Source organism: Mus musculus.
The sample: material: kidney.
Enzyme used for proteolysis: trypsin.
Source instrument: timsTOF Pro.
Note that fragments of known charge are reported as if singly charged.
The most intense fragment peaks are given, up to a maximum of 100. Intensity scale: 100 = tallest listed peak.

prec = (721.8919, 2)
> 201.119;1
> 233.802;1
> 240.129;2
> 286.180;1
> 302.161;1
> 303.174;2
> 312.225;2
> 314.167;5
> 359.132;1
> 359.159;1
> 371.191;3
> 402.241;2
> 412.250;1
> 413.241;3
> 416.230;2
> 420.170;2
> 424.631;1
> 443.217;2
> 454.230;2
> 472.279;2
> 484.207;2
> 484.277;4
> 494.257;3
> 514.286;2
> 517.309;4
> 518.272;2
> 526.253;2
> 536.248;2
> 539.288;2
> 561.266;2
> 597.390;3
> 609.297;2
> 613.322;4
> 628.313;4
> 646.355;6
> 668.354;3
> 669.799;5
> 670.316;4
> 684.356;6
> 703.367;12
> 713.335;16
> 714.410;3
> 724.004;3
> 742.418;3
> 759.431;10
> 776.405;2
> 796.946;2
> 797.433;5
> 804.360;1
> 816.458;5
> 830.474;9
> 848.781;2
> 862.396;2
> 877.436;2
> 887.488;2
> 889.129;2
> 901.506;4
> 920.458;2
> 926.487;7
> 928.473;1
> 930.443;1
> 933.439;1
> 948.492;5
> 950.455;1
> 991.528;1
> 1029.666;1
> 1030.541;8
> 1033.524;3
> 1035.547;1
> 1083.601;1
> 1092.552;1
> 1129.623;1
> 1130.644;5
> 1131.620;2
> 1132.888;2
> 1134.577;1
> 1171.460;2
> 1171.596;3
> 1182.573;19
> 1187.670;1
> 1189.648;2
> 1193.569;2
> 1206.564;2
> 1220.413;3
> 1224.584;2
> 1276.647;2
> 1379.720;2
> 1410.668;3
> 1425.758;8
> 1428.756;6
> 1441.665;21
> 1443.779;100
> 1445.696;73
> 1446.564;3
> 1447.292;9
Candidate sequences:
  LAEVEAALEK(hib)QR - 0.90
Mods: hydroxyisobutyrylation on K10
Elemental formula: C62H107N17O22
Backbone bonds with an ion: 8 of 11
Source protein: Plectin (Plec, Q9QXS1)
Position in protein: 1507-1518
Neutral mass: 1441.769 Da
Annotated peaks: 286.180 a3, 303.174 y2, 314.167 b3, 413.241 b4, 517.309 y3, 613.322 b6, 646.355 y4, 684.356 b7, 742.418 y5-NH3, 759.431 y5, 797.433 b8, 830.474 y6, 901.506 y7, 926.487 b9, 1030.541 y8, 1129.623 y9